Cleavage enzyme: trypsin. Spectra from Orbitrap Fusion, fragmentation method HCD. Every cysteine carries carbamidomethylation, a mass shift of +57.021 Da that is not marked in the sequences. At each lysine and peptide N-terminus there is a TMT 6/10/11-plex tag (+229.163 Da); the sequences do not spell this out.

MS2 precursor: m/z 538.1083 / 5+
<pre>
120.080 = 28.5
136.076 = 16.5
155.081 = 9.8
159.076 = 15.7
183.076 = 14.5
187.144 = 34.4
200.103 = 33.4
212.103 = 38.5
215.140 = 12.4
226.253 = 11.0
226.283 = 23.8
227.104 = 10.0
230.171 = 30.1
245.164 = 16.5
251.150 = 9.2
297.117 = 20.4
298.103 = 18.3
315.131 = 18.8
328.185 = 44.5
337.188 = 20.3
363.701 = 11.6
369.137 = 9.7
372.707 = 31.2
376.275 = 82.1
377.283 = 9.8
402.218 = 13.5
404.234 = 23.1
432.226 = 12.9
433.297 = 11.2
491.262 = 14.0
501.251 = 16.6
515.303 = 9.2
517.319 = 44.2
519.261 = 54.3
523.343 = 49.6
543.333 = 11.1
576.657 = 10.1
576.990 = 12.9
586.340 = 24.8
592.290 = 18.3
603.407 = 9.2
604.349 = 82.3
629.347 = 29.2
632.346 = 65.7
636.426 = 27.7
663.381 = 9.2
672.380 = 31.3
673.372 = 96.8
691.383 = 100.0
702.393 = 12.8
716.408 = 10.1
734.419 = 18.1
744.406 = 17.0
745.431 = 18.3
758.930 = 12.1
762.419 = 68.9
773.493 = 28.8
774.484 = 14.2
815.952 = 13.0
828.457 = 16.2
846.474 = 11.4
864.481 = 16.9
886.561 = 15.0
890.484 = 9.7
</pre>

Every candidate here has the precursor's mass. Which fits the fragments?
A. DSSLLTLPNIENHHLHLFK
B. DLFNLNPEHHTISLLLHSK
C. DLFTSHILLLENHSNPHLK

Best fit: A

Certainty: 0.99
Peak annotations: [(604.349, "a4"), (376.275, "y1"), (632.346, "b4"), (519.261, "b3"), (523.343, "y2"), (672.380, "p++++"), (230.171, "tag ion"), (629.347, "y8-NH3++"), (773.493, "y4"), (120.080, "imm(F)"), (636.426, "y3"), (404.234, "a2"), (745.431, "b5"), (864.481, "y12++"), (501.251, "b3-H2O"), (828.457, "b6-H2O"), (886.561, "y5"), (491.262, "a3"), (815.952, "y11++"), (576.990, "y12+++ 13C"), (432.226, "b2"), (702.393, "y9++"), (758.930, "y10++"), (846.474, "b6"), (576.657, "y12+++")]